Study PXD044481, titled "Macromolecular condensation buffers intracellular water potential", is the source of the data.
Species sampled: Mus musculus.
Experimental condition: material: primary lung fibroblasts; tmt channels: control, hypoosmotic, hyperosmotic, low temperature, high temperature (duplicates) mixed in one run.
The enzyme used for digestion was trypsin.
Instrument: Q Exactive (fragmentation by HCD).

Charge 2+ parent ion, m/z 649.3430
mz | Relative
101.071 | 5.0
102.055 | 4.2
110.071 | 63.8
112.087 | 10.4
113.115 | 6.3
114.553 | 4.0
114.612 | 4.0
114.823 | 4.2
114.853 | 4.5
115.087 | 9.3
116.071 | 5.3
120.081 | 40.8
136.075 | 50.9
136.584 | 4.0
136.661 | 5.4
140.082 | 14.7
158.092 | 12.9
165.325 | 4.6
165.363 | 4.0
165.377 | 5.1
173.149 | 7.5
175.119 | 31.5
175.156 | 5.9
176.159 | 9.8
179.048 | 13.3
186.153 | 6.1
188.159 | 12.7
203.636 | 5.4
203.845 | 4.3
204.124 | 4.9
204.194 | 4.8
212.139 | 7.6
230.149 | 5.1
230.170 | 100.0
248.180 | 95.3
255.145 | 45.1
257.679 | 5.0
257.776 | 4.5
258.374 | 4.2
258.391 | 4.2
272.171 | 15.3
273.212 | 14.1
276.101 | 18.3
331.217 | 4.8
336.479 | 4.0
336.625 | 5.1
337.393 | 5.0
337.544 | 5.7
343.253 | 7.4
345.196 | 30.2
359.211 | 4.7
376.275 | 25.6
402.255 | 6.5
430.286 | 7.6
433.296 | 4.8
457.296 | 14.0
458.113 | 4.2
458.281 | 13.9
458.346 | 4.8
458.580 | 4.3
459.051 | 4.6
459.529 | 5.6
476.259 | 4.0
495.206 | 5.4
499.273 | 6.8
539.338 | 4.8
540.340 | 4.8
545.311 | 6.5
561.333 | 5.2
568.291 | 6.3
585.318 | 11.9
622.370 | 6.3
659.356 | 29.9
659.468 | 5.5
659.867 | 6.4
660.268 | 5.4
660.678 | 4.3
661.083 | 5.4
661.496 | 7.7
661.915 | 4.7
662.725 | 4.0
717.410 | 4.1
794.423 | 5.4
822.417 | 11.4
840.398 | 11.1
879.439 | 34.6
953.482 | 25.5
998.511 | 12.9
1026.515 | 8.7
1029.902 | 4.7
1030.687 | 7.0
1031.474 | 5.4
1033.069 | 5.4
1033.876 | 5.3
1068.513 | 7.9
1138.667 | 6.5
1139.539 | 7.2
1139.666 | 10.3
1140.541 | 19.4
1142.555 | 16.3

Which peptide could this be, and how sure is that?
[TMT6plex]-DISNYGFPR - 0.90

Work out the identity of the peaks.
112.087 imm. R-NH3; 120.081 imm. F; 136.075 imm. Y; 158.092 y1-NH3; 175.119 y1; 230.170 intact tag; 255.145 y2-NH3; 272.171 y2; 345.196 b1; 430.286 a2; 458.281 b2; 476.259 y4; 545.311 b3; 659.356 b4; 794.423 a5; 822.417 b5; 840.398 y7; 879.439 b6; 953.482 y8; 998.511 a7; 1026.515 b7

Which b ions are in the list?
b1, b2, b3, b4, b5, b6 and b7.